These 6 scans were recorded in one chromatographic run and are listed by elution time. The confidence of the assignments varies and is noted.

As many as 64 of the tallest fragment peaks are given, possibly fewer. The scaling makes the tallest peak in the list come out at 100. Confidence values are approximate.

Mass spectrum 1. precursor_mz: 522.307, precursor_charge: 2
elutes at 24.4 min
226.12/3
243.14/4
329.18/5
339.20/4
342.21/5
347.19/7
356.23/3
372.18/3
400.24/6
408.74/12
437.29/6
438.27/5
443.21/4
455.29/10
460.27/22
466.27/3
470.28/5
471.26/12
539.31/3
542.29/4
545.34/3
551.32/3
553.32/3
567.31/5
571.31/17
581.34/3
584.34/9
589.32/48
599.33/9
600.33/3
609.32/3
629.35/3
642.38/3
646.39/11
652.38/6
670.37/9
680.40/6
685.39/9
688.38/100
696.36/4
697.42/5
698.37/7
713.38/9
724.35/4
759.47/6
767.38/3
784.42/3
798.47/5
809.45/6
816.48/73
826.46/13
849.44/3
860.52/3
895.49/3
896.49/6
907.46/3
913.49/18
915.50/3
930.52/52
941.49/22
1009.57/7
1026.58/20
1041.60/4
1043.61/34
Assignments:
347.19 → y3 +EAK
460.27 → y4 +L
589.32 → y5 +E
688.38 → y6 +V
816.48 → y7 +K
408.74 → y7^2
930.52 → y8 +N
356.23 → b3 +LNK
455.29 → b4 +V
584.34 → b5 +E
697.42 → b6 +L
826.46 → b7 +E
329.18 → y3-H2O
571.31 → y5-H2O
670.37 → y6-H2O
798.47 → y7-H2O
913.49 → y8-NH3
339.20 → b3-NH3
437.29 → b4-H2O
438.27 → b4-NH3
567.31 → b5-NH3
680.40 → b6-NH3
1043.61 → precursor
243.14 → NK internal
372.18 → ELE internal
443.21 → ELEA internal
471.26 → NKVE internal
First choice: LNKVELEAK 99%

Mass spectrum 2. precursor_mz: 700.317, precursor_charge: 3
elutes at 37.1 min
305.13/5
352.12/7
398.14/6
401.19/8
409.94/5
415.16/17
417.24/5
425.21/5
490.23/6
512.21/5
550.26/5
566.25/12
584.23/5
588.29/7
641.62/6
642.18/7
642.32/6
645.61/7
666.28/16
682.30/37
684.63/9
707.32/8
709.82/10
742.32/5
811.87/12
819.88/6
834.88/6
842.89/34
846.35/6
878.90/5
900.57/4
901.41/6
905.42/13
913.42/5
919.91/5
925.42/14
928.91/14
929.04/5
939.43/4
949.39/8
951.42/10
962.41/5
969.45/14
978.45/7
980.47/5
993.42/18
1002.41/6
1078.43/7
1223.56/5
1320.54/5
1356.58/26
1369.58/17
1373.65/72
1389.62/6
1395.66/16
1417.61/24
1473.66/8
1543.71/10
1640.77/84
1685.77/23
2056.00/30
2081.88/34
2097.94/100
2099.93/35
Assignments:
993.42 → y9
1320.54 → y12 +AQQ
1417.61 → y13 +P
842.89 → y16^2 +PAV
928.91 → y18^2 +GD
415.16 → b5
512.21 → b6 +P
682.30 → b8 +AV
978.45 → b11 +PAQ
1389.62 → b15
919.91 → y18-H2O^2
398.14 → b5-NH3
First choice: GGQGDPAVPAQQPADPSTPER, carrying an aluminium ion in place of three protons (+23.958 Da) at an undetermined site 40%

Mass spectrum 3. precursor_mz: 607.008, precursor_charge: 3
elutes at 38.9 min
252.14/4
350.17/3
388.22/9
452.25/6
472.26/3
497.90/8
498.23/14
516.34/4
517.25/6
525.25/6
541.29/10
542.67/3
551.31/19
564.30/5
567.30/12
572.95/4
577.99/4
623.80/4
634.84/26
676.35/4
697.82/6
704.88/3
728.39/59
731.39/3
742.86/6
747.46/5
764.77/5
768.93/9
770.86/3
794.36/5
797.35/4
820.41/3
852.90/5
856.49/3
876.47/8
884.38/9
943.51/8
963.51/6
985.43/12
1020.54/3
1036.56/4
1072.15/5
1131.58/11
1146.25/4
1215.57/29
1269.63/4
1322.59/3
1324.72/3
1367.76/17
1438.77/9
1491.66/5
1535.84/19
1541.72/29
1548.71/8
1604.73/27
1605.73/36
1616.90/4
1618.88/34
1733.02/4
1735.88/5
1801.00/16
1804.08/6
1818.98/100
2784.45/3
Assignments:
388.22 → y4
728.39 → y7 +PDK
856.49 → y8 +K
943.51 → y9 +S
472.26 → y9^2
634.84 → y12^2 +PVE
1367.76 → y13 +V
1438.77 → y14 +A
1535.84 → y15 +P
1618.88 → y16 +T[Dehydrated]
577.99 → y17^3 +L
452.25 → b5
551.31 → b6 +V
876.47 → b9 +PVE
963.51 → b10 +S
1818.98 → precursor
541.29 → PVESK internal
First choice: SLT[Dehydrated]PAVPVESKPDKPSGK 55% or S[Dehydrated]LTPAVPVESKPDKPSGK 35%
The fragments leave the site open.

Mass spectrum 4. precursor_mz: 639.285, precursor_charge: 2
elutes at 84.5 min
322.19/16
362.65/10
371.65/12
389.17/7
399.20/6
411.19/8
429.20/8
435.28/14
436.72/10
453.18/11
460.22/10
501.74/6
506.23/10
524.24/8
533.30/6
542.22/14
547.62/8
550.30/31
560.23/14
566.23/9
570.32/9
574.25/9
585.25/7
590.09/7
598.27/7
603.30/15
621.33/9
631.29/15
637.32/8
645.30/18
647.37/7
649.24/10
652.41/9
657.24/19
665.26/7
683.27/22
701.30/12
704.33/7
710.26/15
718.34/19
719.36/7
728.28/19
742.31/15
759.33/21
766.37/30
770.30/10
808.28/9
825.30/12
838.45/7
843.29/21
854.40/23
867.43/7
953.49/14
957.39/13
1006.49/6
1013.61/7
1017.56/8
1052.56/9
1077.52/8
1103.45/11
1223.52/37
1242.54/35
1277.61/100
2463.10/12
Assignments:
322.19 → y2 +FR
435.28 → y3 +L
550.30 → y4 +D
621.33 → y5 +A
657.24 → b5
728.28 → b6 +A
843.29 → b7 +D
1103.45 → b9 +LF
718.34 → y6-NH3
710.26 → b6-H2O
825.30 → b7-H2O
First choice: FEELNADLFR + an aluminium ion in place of three protons (+23.958 Da) (site open) 90%

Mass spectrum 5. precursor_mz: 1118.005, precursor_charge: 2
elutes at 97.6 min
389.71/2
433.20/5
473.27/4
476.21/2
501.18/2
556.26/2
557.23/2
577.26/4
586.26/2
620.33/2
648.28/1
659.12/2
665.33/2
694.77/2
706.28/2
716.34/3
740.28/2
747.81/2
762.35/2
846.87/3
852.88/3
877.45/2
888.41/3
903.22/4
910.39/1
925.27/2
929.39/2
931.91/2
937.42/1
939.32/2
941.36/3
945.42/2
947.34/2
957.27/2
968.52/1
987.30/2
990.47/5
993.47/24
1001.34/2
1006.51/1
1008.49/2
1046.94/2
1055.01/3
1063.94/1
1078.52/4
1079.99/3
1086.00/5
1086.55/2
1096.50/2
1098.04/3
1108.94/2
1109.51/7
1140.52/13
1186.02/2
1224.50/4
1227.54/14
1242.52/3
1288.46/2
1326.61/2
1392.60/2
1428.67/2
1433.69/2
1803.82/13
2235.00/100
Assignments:
473.27 → y4
1140.52 → y9
1227.54 → y10 +S
1326.61 → y11 +V
433.20 → b4
1008.49 → b9
990.47 → b9-H2O
1086.00 → precursor-CH4SO^2
1109.51 → precursor-NH3^2
2235.00 → precursor
First choice: ADFVLM[Oxidation]DTVSM[Dioxidation]PEFMANLR 20% or ADFVLM[Oxidation]DTVSMPEFM[Dioxidation]ANLR 15%
The fragments leave the site open.

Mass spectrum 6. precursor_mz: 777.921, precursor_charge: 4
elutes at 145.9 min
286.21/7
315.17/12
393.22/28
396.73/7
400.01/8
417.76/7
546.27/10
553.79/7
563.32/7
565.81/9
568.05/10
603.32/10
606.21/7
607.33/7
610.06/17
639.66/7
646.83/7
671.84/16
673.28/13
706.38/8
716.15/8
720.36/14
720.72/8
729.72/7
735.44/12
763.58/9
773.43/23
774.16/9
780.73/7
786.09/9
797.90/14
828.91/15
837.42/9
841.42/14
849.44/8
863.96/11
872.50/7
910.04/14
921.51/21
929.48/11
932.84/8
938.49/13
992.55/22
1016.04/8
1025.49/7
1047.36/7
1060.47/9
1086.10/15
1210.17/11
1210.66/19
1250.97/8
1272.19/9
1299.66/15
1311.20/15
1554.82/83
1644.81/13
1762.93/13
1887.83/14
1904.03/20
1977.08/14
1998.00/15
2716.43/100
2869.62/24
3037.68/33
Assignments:
735.44 → y7
417.76 → y8^2 +V
921.51 → y9 +S
992.55 → y10 +A
1904.03 → y18
1086.10 → y21^2 +PAV
1210.17 → y23^2 +FT
2716.43 → y26 +PAE
3037.68 → y29 +AHL
393.22 → b4
837.42 → b8
938.49 → b9 +T
553.79 → b11^2 +PA
603.32 → b12^2 +V
671.84 → b13^2 +H
706.38 → b20^3
773.43 → precursor-H2O^4
1210.66 → y23^2 13C
First choice: AAHLPAEFTPAVHASLDKFLASVSTVLTSK 90%

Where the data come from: Sample: Homo sapiens. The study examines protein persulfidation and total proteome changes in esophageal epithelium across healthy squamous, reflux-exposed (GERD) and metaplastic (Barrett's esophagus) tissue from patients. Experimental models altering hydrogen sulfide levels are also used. Recorded for this sample: material: esophageal biopsy. The protein sample was treated with trypsin for digestion. Note that the instrument was timsTOF Pro 2.